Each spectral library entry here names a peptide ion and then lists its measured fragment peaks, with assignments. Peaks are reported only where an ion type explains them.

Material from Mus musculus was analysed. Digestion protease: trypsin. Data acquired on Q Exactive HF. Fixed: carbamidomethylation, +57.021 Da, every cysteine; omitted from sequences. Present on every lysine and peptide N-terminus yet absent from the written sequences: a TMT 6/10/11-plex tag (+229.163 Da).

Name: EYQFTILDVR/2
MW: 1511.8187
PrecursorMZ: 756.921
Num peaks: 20
120.081 15 imm. F
136.076 8 imm. Y
158.093 10 y1-NH3+
175.119 43 y1+
215.140 5 internal-TI
230.171 42 intact tag
257.161 11 y2-NH3+
274.188 100 y2+
292.130 5 internal-YQ
331.219 13 a1+
359.213 19 b1+
494.283 5 a2+
522.277 14 b2+
622.342 7 a3+
650.337 25 b3+
769.410 5 a4+
797.406 12 b4+
880.445 8 b5-H2O+
898.453 13 b5+
1239.653 5 b8+
Estimated probability: 0.99

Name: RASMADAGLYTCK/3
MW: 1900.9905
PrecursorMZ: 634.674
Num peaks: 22
136.076 82 imm. Y
230.171 100 intact tag
376.276 64 y1+
431.227 97 b6++
466.746 16 b7++
495.256 49 b8++
527.315 12 b3-NH3+
536.307 63 y2+
551.798 6 b9++
637.356 66 y3+
658.355 12 b4-NH3+
729.393 7 b5-NH3+
800.419 28 y4+
844.420 22 b6-NH3+
861.447 44 b6+
915.455 6 b7-NH3+
932.484 9 b7+
961.511 16 a8+
972.481 13 b8-NH3+
989.506 48 b8+
1074.595 34 a9+
1102.589 8 b9+
Estimated probability: 0.99

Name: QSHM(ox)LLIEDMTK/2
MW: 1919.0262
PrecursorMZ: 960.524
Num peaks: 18
101.072 8 imm. Q
110.072 52 imm. H
230.171 100 intact tag
330.234 10 a1+
358.230 20 b1+
376.276 40 y1+
445.262 15 b2+
477.325 11 y2+
554.326 21 a3+
582.322 14 b3+
608.365 23 y3+
665.359 15 b4-CH4SO+
723.392 9 y4+
778.443 13 b5-CH4SO+
852.436 11 y5+
891.529 12 b6-CH4SO+
928.526 12 precursor-CH4SO++
965.521 9 y6+
Estimated probability: 0.99

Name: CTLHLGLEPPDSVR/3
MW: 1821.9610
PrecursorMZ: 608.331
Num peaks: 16
102.056 12 imm. E
110.072 100 imm. H
175.119 37 y1+
213.088 17 internal-PD
230.171 57 intact tag
361.220 22 y3+
371.200 21 b4++
456.253 9 b6++
491.250 35 b2+
573.301 13 y5+
576.339 14 a3+
604.335 58 b3+
653.328 10 y6-NH3+
670.353 30 y6+
741.395 12 b4+
969.501 10 y9+
Estimated probability: 0.99

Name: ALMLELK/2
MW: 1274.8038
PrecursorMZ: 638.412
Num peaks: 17
230.171 100 intact tag
273.213 15 a1+
301.208 35 b1+
376.276 33 y1+
386.298 7 a2+
414.292 27 b2+
489.361 19 y2+
517.339 4 a3+
545.333 27 b3+
618.404 9 y3+
658.418 14 b4+
731.489 9 y4+
759.467 5 a5+
787.460 22 b5+
862.529 7 y5+
900.549 4 b6+
975.614 5 y6+
Estimated probability: 0.99

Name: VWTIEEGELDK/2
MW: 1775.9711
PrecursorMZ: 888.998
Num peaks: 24
159.092 5 imm. W
230.171 100 intact tag
301.244 27 a1+
329.239 38 b1+
376.276 47 y1+
487.324 4 a2+
491.305 8 y2+
515.319 14 b2+
588.371 4 a3+
598.355 5 b3-H2O+
604.387 9 y3+
616.367 19 b3+
701.457 4 a4+
711.440 4 b4-H2O+
729.451 7 b4+
790.452 11 y5+
858.492 10 b5+
919.494 7 y6+
987.539 4 b6+
1048.537 7 y7+
1161.619 5 y8+
1173.604 4 b8+
1262.670 5 y9+
1448.748 4 y10+
Estimated probability: 0.99